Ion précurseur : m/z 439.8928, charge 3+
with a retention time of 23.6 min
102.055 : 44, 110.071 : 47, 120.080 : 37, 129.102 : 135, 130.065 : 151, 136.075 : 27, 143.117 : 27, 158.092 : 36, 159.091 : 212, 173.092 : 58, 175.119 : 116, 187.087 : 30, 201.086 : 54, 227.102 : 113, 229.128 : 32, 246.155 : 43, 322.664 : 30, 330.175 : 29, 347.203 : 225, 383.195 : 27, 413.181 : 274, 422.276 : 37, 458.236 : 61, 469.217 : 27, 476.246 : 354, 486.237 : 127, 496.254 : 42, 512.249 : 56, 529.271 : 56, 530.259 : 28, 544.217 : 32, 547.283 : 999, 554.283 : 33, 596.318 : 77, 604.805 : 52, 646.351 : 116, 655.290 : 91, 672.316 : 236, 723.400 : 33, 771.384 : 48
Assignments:
m/z 175.119: y1 +R
m/z 246.155: y2 +A
m/z 347.203: y3 +T
m/z 476.246: y4 +E
m/z 547.283: y5 +A
m/z 646.351: y6 +V
m/z 486.237: b4
m/z 672.316: b5 +W
m/z 771.384: b6 +V
m/z 158.092: y1-NH3
m/z 229.128: y2-NH3
m/z 330.175: y3-NH3
m/z 458.236: y4-H2O
m/z 529.271: y5-H2O
m/z 530.259: y5-NH3
m/z 655.290: b5-NH3
m/z 173.092: internal TA
m/z 201.086: internal AE
m/z 227.102: internal PE
m/z 413.181: internal PEW
m/z 512.249: internal PEWV
m/z 544.217: internal MPEW
m/z 102.055: immonium E
m/z 159.091: immonium W
Potential peptides:
1. KMPEWVAETAR (99%)
Molecular formula: C58H92N16O17S; Calculated monoisotopic mass: 1316.6547 Da; Error: +1.4 ppm; Share of listed intensity explained: 81%; Source protein: Redoxin domain protein (Amuc_0260, B2UMF4); Location: 533-543; Organism: Akkermansia muciniphila; Observed mass: 1316.657 Da

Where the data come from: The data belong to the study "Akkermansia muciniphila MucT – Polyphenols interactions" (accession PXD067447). Species of origin: Akkermansia muciniphila ATCC BAA-835. Digestion of the proteins employed trypsin. Acquisition: HCD on Orbitrap Exploris 480.